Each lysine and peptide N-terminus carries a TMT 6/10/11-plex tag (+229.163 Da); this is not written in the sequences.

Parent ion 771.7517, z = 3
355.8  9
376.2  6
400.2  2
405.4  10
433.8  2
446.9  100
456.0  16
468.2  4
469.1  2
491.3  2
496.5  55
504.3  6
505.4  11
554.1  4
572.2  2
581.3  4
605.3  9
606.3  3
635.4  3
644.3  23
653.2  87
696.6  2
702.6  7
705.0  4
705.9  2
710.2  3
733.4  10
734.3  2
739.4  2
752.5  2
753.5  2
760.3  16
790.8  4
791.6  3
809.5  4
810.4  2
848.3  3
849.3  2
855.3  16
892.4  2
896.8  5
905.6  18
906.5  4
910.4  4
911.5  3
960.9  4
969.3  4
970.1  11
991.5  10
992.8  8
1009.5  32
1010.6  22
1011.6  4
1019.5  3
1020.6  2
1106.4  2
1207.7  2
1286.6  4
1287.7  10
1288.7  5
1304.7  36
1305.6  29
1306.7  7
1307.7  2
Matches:
1. THIEVTVPTSNGDQTQK (confident)
Mods: only the fixed ones
Chemical formula: C93[13C]8H167N25[15N]2O34
Explained intensity: 76%
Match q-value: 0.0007
Taxon: Homo sapiens
Marked peaks: {"b4 2+": 355.8, "y1": 376.2, "b5 2+": 405.4, "b6-H2O 2+": 446.9, "b6 2+": 456.0, "b2": 468.2, "y2": 504.3, "b7 2+": 505.4, "b3": 581.3, "y3": 605.3, "y3 M+1": 606.3, "y10-NH3 2+ or y10-H2O 2+": 644.3, "y10 2+": 653.2, "y11 2+": 702.6, "b11 2+": 705.0, "b4": 710.2, "y4": 733.4, "y4 M+1": 734.3, "b13 2+": 790.8, "b5": 809.5, "b5 M+1": 810.4, "y5": 848.3, "y5 M+1": 849.3, "b14 2+": 855.3, "b15 2+": 905.6, "b6": 910.4, "b6 M+1": 911.5, "b7": 1009.5, "b7 M+1": 1010.6, "y7": 1019.5, "y7 M+1": 1020.6, "y10-H2O": 1286.6, "y10-NH3": 1287.7, "y10-NH3 M+1": 1288.7, "y10": 1304.7, "y10 M+1": 1305.6}

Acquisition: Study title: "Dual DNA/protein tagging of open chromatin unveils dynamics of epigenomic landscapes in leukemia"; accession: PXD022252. The biological source of the sample is Homo sapiens. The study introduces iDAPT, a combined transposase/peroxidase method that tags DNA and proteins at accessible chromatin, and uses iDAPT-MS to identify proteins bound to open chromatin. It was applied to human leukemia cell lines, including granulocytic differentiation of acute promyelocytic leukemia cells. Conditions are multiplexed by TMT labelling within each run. Digestion enzyme: trypsin. Setup: LTQ Orbitrap, CID. Fragment m/z values are accurate only to about 0.5.